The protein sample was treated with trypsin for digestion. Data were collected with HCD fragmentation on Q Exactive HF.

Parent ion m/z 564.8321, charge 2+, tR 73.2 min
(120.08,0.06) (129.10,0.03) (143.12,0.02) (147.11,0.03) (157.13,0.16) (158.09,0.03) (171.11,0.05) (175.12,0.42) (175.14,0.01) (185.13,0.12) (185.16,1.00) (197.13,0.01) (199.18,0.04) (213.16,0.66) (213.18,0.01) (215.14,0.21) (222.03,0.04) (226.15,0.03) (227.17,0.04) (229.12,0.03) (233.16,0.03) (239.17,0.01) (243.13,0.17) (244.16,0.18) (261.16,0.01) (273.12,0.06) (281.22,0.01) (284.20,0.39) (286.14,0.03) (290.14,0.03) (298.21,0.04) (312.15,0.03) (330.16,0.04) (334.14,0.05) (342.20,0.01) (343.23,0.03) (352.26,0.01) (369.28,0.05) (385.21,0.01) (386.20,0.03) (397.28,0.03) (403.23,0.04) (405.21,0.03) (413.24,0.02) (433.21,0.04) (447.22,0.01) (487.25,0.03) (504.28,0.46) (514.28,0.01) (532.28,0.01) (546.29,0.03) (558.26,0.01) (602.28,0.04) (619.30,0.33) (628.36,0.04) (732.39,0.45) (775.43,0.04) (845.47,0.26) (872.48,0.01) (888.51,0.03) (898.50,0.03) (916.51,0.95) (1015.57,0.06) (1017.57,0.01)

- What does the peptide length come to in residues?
  10 residues.

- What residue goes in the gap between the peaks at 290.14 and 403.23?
  For a gap of 113.09, the match is leucine or isoleucine (L/I), with residue mass 113.08.

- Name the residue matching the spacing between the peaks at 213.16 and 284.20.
  A difference of 71.04 is observed; it matches alanine (A), residue mass 71.04.

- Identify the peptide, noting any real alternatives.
  #1 LVALLDTLDR	0.99

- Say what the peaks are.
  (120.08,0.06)[?] (129.10,0.03)[?] (143.12,0.02)[internal-VA-CO] (147.11,0.03)[?] (157.13,0.16)[internal-AL-CO] (158.09,0.03)[y1-NH3+] (171.11,0.05)[internal-VA] (175.12,0.42)[y1+] (175.14,0.01)[?] (185.13,0.12)[internal-AL] (185.16,1.00)[a2+] (197.13,0.01)[internal-TL-H2O] (199.18,0.04)[internal-LL-CO] (213.16,0.66)[b2+] (213.18,0.01)[?] (215.14,0.21)[internal-TL] (222.03,0.04)[?] (226.15,0.03)[?] (227.17,0.04)[internal-LL] (229.12,0.03)[internal-LD] (233.16,0.03)[?] (239.17,0.01)[?] (243.13,0.17)[?] (244.16,0.18)[?] (261.16,0.01)[?] (273.12,0.06)[y2-NH3+] (281.22,0.01)[?] (284.20,0.39)[b3+] (286.14,0.03)[?] (290.14,0.03)[y2+] (298.21,0.04)[internal-ALL] (312.15,0.03)[internal-LDT-H2O] (330.16,0.04)[internal-LDT] (334.14,0.05)[?] (342.20,0.01)[internal-LLD] (343.23,0.03)[?] (352.26,0.01)[?] (369.28,0.05)[a4+] (385.21,0.01)[?] (386.20,0.03)[y3-NH3+] (397.28,0.03)[b4+] (403.23,0.04)[y3+] (405.21,0.03)[?] (413.24,0.02)[internal-ALLD] (433.21,0.04)[?] (447.22,0.01)[?] (487.25,0.03)[y4-NH3+] (504.28,0.46)[y4+] (514.28,0.01)[?] (532.28,0.01)[?] (546.29,0.03)[?] (558.26,0.01)[?] (602.28,0.04)[y5-NH3+] (619.30,0.33)[y5+] (628.36,0.04)[?] (732.39,0.45)[y6+] (775.43,0.04)[?] (845.47,0.26)[y7+] (872.48,0.01)[?] (888.51,0.03)[?] (898.50,0.03)[y8-H2O+] (916.51,0.95)[y8+] (1015.57,0.06)[y9+] (1017.57,0.01)[?]
Probably co-isolated: IELFADVVPK (2+, m/z 565.82): y1+ 147.11, b2+ 243.13, y2+ 244.16, y3+ 343.23, y6+ 628.36, y7+ 775.43, y8+ 888.51